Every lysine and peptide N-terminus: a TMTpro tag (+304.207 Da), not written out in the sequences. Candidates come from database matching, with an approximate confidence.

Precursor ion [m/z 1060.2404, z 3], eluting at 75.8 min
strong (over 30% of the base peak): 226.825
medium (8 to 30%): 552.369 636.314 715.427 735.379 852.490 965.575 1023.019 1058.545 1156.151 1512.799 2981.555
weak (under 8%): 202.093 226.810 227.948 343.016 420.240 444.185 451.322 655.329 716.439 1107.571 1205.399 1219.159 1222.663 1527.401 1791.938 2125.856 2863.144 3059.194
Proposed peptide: DTDVPYSNIVALNEHAAVLHYTK
Assignment confidence: probable, 90%
Other candidates: nothing close
Modified residues: only the fixed ones | Molecular formula: C131[13C]14H226N32[15N]4O43 | Theoretical neutral mass: 3177.6956 Da | Precursor error: +1.2 ppm | Intensity explained: 34% | Bond coverage: 8 of 22 | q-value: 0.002 | Observed mass: 3177.699 Da | Order taken from the database: T2-D3, P5-V18
What each peak is: {"b1": 420.24, "y1": 451.32, "y2": 552.37, "b3": 636.31, "y3": 715.43, "b4": 735.38, "y4": 852.49, "y5": 965.58, "b18²⁺": 1107.57, "y19²⁺": 1222.66}

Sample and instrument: Proteolysis: trypsin. The data come from Orbitrap Fusion Lumos.